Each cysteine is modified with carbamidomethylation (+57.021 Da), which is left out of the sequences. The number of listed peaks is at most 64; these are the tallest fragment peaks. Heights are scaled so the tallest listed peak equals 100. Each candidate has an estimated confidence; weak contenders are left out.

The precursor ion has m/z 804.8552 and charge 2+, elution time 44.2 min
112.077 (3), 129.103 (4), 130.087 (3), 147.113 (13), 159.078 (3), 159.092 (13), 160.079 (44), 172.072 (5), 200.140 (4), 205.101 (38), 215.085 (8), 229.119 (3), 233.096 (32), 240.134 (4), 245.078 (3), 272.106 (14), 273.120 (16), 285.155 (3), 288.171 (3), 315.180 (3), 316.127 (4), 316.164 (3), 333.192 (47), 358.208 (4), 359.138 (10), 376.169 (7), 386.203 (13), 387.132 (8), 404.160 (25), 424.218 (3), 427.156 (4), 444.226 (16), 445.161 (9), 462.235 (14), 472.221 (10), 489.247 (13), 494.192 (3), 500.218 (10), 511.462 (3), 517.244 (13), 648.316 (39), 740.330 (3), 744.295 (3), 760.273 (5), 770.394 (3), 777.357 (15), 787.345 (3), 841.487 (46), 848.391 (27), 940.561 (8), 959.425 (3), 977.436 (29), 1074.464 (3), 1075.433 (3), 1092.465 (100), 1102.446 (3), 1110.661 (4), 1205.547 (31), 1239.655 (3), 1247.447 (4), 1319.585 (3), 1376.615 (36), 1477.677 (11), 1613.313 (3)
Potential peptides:
1) MTGNIDEAEWEWK (prob. 99%)
Mods: none; Chemical formula: C71H101N17O24S; Theoretical neutral mass: 1607.6926 Da; Precursor error: +2.0 ppm; Bond coverage: 11 of 12; Organism: Homo sapiens; Neutral mass: 1607.696 Da; Order not fixed by the main ion series: M1-T2
Peaks accounted for:
* 147.113 = y1
* 333.192 = y2
* 462.235 = y3
* 648.316 = y4
* 777.357 = y5
* 848.391 = y6
* 977.436 = y7
* 1092.465 = y8
* 1205.547 = y9
* 1319.585 = y10
* 1376.615 = y11
* 233.096 = b2
* 404.160 = b4
* 517.244 = b5
* 129.103 = y1-18
* 130.087 = y1-17
* 315.180 = y2-18
* 316.164 = y2-17
* 444.226 = y3-18
* 959.425 = y7-18
* 1075.433 = y8-17
* 215.085 = b2-18
* 272.106 = b3-18
* 387.132 = b4-17
* 500.218 = b5-17
* 744.295 = b7-17
* 205.101 = a2
* 489.247 = a5
* 159.078 = internal-TG
* 172.072 = internal-GN
* 229.119 = internal-ID
* 245.078 = internal-DE
* 273.120 = internal-TGN
* 285.155 = internal-GNI
* 316.127 = internal-EW
* 386.203 = internal-TGNI
* 159.092 = imm. W

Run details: Sampled organism(s): Homo sapiens. Fragmentation = HCD.